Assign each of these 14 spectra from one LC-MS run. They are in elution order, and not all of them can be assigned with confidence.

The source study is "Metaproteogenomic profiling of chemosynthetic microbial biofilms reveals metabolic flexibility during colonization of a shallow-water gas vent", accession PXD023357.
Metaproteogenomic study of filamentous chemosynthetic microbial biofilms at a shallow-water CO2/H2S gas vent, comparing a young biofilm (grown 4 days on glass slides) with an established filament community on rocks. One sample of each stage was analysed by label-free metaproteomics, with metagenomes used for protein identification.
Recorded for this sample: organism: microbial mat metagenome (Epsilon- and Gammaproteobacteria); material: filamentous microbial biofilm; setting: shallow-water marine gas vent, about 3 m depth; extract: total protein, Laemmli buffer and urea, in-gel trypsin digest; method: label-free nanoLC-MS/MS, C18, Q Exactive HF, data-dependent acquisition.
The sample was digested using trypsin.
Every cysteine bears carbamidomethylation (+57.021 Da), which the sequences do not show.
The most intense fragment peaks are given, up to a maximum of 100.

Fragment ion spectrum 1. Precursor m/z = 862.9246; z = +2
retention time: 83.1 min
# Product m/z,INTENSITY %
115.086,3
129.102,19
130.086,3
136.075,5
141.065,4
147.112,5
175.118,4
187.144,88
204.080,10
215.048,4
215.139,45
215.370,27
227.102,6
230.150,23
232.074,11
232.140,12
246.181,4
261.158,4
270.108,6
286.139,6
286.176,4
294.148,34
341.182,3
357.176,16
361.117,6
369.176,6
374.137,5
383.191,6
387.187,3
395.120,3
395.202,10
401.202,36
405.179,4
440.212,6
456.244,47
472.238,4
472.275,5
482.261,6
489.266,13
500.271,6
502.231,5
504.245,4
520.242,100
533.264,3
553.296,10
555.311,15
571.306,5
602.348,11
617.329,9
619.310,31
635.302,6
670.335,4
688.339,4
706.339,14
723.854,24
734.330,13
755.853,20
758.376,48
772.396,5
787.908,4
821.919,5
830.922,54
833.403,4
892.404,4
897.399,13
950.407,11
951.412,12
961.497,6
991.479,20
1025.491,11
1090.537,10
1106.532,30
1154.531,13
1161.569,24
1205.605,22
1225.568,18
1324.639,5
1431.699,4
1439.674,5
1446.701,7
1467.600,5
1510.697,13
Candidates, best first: not identified

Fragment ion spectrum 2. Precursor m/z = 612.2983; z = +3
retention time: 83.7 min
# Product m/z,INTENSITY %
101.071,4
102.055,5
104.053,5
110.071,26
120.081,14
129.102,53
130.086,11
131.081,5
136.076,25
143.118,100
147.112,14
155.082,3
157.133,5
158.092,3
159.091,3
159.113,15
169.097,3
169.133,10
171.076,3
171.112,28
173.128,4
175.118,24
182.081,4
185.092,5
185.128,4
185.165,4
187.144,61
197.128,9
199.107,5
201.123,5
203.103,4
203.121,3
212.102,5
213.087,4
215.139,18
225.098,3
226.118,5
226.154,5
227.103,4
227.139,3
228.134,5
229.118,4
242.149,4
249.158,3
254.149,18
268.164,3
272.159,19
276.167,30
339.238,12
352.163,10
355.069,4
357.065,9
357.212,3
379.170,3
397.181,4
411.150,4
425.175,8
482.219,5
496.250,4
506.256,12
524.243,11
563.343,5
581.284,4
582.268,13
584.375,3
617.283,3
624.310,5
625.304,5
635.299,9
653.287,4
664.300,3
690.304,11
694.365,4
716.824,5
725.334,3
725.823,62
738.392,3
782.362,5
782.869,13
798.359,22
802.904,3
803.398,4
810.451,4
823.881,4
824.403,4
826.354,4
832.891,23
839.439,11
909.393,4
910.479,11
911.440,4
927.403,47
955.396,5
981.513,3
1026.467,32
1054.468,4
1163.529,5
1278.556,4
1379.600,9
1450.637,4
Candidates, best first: {"GITIATS(fo)HVEYETETR": "leaning", "GITIAT(fo)SHVEYETETR": "doubtful"}
The doubt is over which residue is modified.
Marked peaks for the first candidate:
mz,ion
175.118,y1 +R
276.167,y2 +T
506.256,y4 +TE
635.299,y5 +E
798.359,y6 +Y
927.403,y7 +E
1026.467,y8 +V
1163.529,y9 +H
582.268,y9++
1278.556,y10 +S(fo)
1379.600,y11 +T
690.304,y11++
1450.637,y12 +A
725.823,y12++
782.362,y13++ +I
832.891,y14++ +T
171.112,b2 +GI
272.159,b3 +T
158.092,y1-NH3
617.283,y5-H2O
909.393,y7-H2O
716.824,y12-H2O++
823.881,y14-H2O++
254.149,b3-H2O
143.118,a2
157.133,int. IA-CO
185.128,int. IA
187.144,int. IT-CO
197.128,int. IT-H2O
201.123,int. VE-CO
215.139,int. IT
229.118,int. VE
352.163,int. S(fo)HV
425.175,int. ATS(fo)H
102.055,imm E
110.071,imm H
136.076,imm Y

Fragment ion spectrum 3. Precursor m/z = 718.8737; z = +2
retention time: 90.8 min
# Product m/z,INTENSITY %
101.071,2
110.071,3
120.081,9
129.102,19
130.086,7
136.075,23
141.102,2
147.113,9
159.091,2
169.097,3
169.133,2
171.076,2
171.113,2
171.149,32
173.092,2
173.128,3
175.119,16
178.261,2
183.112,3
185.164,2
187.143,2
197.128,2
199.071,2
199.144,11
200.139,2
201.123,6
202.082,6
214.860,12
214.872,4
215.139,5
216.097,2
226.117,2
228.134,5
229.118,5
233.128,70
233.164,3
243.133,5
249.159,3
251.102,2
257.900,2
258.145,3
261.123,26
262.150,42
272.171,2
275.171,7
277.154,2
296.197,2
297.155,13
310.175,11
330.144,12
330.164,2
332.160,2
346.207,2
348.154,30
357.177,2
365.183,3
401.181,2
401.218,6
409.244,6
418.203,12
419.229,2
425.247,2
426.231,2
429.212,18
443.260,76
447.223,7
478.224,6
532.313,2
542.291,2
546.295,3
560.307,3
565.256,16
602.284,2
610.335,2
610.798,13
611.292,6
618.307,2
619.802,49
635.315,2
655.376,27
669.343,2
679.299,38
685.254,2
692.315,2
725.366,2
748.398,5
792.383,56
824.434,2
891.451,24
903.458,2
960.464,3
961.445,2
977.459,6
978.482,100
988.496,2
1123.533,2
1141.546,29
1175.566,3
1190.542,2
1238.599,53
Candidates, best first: none found

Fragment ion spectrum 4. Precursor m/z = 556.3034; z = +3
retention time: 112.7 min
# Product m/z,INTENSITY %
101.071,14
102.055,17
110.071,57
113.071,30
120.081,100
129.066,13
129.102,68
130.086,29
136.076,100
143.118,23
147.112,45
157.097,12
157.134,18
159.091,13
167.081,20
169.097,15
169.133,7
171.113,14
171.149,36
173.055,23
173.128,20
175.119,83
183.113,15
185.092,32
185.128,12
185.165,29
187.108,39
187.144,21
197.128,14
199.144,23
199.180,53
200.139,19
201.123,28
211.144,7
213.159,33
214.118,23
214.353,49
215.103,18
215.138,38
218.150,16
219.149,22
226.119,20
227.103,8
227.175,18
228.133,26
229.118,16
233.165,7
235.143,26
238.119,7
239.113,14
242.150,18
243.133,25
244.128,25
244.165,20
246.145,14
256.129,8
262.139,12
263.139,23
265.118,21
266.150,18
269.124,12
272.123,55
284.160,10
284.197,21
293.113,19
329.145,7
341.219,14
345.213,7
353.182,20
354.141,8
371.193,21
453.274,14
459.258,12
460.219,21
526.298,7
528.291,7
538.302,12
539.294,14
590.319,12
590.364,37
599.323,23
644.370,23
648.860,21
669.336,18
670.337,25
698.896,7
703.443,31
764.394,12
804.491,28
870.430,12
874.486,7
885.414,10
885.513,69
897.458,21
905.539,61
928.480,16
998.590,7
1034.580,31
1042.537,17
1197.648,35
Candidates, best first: {"DGVVVYT(fo)TTISSLKR": "fairly confident"}
Theoretical neutral mass: 1665.8938 Da; Bonds covered: 10 of 14
Marked peaks:
mz,ion
175.119,y1 +R
590.364,y5
703.443,y6 +I
804.491,y7 +T
905.539,y8 +T
453.274,y8++
1034.580,y9 +T(fo)
1197.648,y10 +Y
599.323,y10++
648.860,y11++ +V
173.055,b2 +DG
272.123,b3 +V
371.193,b4 +V
200.139,y3-NH3++
590.319,y10-H2O++
353.182,b4-H2O
244.128,a3
136.076,imm Y

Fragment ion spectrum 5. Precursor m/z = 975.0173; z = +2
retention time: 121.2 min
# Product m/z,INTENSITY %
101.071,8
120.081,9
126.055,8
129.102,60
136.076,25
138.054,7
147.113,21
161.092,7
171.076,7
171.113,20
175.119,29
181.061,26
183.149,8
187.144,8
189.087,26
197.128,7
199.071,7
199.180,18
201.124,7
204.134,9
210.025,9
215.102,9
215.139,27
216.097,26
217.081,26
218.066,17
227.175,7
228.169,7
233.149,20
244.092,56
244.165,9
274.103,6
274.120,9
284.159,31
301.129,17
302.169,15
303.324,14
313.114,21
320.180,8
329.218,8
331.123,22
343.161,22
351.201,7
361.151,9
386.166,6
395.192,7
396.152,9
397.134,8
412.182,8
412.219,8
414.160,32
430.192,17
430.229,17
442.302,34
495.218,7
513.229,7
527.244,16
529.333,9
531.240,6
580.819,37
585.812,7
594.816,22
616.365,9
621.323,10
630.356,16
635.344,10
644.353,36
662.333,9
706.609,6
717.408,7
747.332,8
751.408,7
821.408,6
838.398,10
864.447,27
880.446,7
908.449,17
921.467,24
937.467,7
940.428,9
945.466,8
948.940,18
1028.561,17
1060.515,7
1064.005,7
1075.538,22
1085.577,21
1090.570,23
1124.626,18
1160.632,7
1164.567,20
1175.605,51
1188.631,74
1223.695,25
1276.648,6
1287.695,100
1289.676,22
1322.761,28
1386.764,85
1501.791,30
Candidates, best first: unassigned

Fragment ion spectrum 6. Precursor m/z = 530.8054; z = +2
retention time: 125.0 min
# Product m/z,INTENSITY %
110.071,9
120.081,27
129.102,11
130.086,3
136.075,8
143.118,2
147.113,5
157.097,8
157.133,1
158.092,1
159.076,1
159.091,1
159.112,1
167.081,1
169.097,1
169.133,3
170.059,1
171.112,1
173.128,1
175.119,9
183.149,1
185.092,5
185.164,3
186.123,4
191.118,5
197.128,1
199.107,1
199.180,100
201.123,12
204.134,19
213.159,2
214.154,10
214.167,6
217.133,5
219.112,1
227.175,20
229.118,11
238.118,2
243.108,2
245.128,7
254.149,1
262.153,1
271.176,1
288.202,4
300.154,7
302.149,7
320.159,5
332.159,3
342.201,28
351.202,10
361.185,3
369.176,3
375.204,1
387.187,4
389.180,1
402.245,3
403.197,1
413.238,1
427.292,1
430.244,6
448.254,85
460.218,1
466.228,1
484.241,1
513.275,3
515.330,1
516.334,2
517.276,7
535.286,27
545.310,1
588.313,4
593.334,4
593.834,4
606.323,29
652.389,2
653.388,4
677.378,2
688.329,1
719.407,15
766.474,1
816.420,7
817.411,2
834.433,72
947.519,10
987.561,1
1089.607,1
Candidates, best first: no peptide assigned

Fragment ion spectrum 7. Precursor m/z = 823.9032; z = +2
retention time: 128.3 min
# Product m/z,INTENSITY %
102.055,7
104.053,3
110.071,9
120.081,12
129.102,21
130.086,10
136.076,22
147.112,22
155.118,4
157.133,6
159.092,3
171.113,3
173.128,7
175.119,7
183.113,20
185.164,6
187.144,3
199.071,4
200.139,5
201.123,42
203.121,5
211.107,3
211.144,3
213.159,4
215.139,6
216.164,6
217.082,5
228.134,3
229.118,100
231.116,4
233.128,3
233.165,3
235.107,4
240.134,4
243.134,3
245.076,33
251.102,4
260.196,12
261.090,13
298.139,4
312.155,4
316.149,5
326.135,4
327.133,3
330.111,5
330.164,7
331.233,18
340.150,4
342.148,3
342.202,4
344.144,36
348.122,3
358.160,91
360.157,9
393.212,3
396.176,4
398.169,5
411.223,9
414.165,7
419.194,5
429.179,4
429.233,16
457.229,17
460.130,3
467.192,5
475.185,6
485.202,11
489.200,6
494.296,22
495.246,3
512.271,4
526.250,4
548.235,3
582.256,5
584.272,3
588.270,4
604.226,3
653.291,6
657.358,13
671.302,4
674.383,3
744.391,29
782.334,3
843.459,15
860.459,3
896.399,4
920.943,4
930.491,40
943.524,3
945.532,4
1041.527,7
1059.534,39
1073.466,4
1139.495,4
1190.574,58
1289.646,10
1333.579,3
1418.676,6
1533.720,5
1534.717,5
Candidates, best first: no peptide assigned

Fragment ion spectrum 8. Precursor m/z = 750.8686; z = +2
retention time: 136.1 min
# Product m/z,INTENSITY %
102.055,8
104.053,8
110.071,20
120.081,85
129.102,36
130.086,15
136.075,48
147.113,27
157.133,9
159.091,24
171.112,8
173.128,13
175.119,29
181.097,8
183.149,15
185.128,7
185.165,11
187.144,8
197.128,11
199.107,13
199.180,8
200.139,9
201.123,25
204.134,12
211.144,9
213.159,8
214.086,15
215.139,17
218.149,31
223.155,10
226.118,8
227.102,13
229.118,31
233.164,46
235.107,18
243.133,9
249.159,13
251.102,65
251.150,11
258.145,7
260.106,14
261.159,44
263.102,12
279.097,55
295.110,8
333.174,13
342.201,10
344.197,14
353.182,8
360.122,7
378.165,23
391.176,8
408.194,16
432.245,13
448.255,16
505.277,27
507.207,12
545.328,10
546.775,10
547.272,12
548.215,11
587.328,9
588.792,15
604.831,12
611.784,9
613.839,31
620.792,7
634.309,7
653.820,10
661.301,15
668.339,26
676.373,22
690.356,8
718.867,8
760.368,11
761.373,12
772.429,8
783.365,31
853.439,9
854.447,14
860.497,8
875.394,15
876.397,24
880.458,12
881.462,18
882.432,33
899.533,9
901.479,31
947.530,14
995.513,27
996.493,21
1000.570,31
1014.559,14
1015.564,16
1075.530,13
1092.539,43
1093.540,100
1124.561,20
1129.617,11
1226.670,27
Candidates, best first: {"DYVELVEFGPFGK as its M+1 isotope": "leaning"}
Marked peaks:
mz,ion
147.113,y1 +K
204.134,y2 +G
448.255,y4 +PF
505.277,y5 +G
880.458,y8 +VEF
279.097,b2 +DY
378.165,b3 +V
507.207,b4 +E
129.102,y1-H2O
130.086,y1-NH3
251.102,a2
342.201,int. VEL
102.055,imm E
120.081,imm F
136.075,imm Y
881.462,y8 13C

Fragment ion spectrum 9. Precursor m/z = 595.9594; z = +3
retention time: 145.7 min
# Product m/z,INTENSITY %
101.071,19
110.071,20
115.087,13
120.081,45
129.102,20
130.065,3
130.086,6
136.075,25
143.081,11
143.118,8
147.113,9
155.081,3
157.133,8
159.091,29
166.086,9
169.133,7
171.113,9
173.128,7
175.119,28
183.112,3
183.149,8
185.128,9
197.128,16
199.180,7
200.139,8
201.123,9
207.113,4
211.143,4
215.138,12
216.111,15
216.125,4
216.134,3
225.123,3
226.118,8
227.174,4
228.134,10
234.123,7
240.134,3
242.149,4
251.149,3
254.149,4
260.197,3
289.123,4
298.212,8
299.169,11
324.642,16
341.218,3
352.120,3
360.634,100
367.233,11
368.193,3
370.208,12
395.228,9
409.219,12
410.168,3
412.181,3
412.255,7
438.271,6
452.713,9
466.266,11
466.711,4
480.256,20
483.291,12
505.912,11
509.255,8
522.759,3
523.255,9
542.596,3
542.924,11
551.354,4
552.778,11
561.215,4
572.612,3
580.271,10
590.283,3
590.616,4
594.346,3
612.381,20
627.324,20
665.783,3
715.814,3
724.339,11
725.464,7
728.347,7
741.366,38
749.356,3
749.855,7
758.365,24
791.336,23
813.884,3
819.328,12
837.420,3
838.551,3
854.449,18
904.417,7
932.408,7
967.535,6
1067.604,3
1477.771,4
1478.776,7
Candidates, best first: {"AAQPQADVLLNFASFR and a calcium ion in place of two protons (+37.947 Da), position not fixed by the fragments": "fairly confident"}
Marked peaks:
mz,ion
175.119,y1 +R
409.219,y3 +SF
480.256,y4 +A
627.324,y5 +F
741.366,y6 +N
854.449,y7 +L
967.535,y8 +L
758.365,y13++
505.912,y13+++
143.081,b2 +AA
368.193,b4 +QP
819.328,b8
932.408,b9 +L
724.339,y6-NH3
837.420,y7-NH3
749.356,y13-H2O++
749.855,y13-NH3++
813.884,y14-NH3++
115.087,a2
791.336,a8
904.417,a9
590.283,precursor-NH3+++
341.218,int. LLN
101.071,imm Q
120.081,imm F
590.616,precursor-NH3+++ 13C

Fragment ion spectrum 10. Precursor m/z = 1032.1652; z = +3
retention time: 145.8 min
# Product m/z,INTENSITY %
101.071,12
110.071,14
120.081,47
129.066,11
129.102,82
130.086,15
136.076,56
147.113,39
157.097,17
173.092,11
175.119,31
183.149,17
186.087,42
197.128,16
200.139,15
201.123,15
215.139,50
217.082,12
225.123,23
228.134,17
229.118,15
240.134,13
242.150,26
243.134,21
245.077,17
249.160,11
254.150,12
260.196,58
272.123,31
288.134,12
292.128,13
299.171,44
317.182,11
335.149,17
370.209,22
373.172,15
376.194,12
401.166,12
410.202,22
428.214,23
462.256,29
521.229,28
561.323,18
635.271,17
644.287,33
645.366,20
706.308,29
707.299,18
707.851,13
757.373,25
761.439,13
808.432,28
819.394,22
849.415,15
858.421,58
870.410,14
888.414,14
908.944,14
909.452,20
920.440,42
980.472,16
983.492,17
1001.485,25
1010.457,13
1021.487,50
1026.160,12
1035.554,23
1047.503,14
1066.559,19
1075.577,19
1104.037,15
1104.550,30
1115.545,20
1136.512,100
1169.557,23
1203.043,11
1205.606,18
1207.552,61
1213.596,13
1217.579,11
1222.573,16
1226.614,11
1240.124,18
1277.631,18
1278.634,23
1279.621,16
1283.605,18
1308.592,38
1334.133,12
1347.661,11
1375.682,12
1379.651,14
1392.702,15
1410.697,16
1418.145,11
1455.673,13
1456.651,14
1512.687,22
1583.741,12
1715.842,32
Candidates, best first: {"ELGQPIIM(ox)HDFLTAGFTAN(deam)TTLANWCR": "fairly confident", "ELGQP(ox)IIMHDFLTAGFTAN(deam)TTLANWCR": "doubtful"}
The doubt is over which residue is modified.
Theoretical neutral mass: 3093.4688 Da; Bonds covered: 16 of 26
Marked peaks for the first candidate:
mz,ion
175.119,y1 +R
335.149,y2 +C
521.229,y3 +W
635.271,y4 +N
706.308,y5 +A
819.394,y6 +L
410.202,y6++
920.440,y7 +T
1021.487,y8 +T
1136.512,y9 +N(deam)
1207.552,y10 +A
1308.592,y11 +T
1455.673,y12 +F
1512.687,y13 +G
1334.133,y23++
243.134,b2 +EL
428.214,b4 +GQ
1410.697,b12
225.123,b2-H2O
1279.621,b11-H2O
1392.702,b12-H2O
1278.634,b24-H2O++
215.139,a2
1026.160,precursor-H2O+++
299.171,int. LGQ
101.071,imm Q
110.071,imm H
120.081,imm F

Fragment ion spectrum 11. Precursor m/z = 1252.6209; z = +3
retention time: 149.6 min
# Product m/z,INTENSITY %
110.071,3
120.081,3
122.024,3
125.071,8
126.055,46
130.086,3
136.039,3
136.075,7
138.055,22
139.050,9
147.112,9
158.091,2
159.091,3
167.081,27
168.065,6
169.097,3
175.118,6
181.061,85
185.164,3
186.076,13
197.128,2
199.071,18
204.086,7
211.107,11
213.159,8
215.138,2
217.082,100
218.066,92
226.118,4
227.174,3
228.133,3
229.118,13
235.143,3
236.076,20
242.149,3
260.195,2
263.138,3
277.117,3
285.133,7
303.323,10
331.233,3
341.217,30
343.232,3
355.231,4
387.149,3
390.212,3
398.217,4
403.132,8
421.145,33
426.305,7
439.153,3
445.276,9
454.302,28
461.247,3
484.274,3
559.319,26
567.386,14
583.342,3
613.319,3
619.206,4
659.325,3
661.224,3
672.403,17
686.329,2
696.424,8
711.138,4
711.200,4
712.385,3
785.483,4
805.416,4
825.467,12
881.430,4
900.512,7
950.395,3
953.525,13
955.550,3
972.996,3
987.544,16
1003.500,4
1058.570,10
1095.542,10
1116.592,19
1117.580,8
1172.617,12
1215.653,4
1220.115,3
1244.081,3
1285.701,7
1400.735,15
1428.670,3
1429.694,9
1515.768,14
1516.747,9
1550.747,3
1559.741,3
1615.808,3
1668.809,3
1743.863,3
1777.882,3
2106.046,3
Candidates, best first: {"IVQLIEEQYVDDINASDIINNALKGMLSNLDAHS": "fairly confident"}
Theoretical neutral mass: 3754.8724 Da; Bonds covered: 10 of 33; Peptide ends: one end was not made by the enzyme
Marked peaks:
mz,ion
213.159,b2 +IV
341.217,b3 +Q
454.302,b4 +L
567.386,b5 +I
696.424,b6 +E
825.467,b7 +E
953.525,b8 +Q
1116.592,b9 +Y
1215.653,b10 +V
1743.863,b15
1428.670,b12-NH3
185.164,a2
426.305,a4
110.071,imm H
136.075,imm Y

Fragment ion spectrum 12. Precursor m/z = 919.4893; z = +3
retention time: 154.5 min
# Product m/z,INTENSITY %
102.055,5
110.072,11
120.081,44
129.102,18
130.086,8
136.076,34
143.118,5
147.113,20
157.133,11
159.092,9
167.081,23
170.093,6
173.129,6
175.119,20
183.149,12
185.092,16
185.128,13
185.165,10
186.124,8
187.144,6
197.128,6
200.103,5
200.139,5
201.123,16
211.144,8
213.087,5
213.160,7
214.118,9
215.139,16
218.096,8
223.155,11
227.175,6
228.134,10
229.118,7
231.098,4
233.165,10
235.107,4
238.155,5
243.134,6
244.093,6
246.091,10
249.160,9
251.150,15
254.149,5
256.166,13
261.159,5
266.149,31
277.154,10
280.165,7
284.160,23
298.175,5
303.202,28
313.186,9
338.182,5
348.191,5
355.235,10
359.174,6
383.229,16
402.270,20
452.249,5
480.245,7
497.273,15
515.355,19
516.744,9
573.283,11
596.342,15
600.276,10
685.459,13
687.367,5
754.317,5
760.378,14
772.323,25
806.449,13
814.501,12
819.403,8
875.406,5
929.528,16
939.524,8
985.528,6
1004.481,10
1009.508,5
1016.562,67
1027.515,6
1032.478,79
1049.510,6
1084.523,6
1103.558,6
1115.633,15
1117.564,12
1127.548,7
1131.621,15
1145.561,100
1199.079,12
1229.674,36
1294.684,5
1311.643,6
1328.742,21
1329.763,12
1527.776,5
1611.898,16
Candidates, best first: no reliable match

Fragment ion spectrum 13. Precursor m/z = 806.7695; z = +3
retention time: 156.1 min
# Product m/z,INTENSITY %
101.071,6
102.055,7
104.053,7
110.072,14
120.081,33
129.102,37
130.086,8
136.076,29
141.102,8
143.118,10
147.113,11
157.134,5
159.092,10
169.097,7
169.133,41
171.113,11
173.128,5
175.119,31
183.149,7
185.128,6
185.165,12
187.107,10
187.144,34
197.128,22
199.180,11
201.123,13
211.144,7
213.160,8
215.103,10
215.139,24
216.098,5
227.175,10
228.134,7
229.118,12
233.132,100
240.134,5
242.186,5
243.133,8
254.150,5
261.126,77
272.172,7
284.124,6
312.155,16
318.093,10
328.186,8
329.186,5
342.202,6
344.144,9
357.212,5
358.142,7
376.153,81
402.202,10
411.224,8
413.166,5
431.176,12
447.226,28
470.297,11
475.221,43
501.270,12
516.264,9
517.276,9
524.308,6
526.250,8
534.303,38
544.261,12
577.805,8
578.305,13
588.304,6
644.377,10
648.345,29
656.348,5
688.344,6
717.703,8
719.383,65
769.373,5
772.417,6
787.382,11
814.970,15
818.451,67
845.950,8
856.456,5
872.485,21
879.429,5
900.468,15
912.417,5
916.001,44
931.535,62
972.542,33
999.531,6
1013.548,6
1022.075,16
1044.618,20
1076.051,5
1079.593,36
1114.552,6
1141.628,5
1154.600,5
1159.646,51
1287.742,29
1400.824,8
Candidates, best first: {"M(ox)LDVISN(deam)DLLKDILVANPYVR": "confident"}
Theoretical neutral mass: 2417.2876 Da; Bonds covered: 16 of 20
Marked peaks:
mz,ion
175.119,y1 +R
534.303,y4 +PYV
648.345,y5 +N
719.383,y6 +A
818.451,y7 +V
931.535,y8 +L
1044.618,y9 +I
1159.646,y10 +D
1287.742,y11 +K
644.377,y11++
1400.824,y12 +L
814.970,y14++ +DL
872.485,y15++ +N(deam)
916.001,y16++ +S
972.542,y17++ +I
1022.075,y18++ +V
1079.593,y19++ +D
261.126,b2 +M(ox)L
376.153,b3 +D
475.221,b4 +V
588.304,b5 +I
517.276,y4-NH3
1141.628,y10-H2O
197.128,b2-CH4SO
312.155,b3-CH4SO
358.142,b3-H2O
411.224,b4-CH4SO
524.308,b5-CH4SO
233.132,a2
447.226,a4
143.118,int. VA-CO
171.113,int. VA
173.128,int. IS-CO
185.165,int. VI-CO
187.107,int. DV-CO
199.180,int. LL-CO
201.123,int. IS
213.160,int. VI
215.103,int. DV
227.175,int. LL
229.118,int. LD
242.186,int. LK
318.093,int. SN(deam)D
328.186,int. LDV
342.202,int. DLL
344.144,int. N(deam)DL
357.212,int. LKD
431.176,int. ISN(deam)D
470.297,int. DLLK
104.053,imm M
136.076,imm Y

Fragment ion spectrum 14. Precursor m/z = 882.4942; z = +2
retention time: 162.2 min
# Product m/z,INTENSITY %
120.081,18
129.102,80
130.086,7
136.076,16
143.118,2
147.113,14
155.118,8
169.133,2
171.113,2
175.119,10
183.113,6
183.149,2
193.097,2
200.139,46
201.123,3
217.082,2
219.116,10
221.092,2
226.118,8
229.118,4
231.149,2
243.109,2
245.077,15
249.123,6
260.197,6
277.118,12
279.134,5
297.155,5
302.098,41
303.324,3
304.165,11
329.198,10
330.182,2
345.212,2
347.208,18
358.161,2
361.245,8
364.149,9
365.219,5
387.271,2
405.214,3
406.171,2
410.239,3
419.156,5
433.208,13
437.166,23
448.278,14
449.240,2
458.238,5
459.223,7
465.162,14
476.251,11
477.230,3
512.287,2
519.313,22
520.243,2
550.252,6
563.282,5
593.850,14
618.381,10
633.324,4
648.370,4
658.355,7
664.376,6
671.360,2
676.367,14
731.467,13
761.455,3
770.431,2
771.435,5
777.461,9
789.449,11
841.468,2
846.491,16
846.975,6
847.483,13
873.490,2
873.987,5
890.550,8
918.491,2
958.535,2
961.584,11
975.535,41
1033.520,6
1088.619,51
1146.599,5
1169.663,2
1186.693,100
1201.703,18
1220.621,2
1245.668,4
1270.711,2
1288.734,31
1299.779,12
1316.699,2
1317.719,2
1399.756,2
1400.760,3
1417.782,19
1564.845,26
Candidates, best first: no peptide assigned